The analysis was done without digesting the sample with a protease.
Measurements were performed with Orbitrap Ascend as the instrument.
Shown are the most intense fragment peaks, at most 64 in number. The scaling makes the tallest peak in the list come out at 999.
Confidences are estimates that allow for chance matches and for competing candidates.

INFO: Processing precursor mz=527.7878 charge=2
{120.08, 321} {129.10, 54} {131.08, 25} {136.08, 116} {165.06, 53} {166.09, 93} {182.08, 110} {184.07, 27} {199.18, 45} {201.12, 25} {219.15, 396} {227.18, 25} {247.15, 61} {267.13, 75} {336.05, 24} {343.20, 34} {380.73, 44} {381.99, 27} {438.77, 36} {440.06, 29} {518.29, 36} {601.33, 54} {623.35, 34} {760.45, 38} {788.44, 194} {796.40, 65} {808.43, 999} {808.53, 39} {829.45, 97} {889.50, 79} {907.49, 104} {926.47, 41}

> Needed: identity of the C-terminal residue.
Phenylalanine, symbol F.

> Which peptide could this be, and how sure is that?
FVGQRTVTF
Confidence: 99%

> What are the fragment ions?
120.08 [immonium F], 166.09 [y(1)], 201.12 [int(TV)], 219.15 [a(2)], 247.15 [b(2)], 267.13 [y(2)], 623.35 [y(5)], 760.45 [a(7)], 788.44 [b(7)], 808.43 [y(7)], 889.50 [b(8)], 907.49 [y(8)]

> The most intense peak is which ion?
The peak at m/z 808.43 belongs to y(7), i.e. the last 7 residues (GQRTVTF), charge 1+.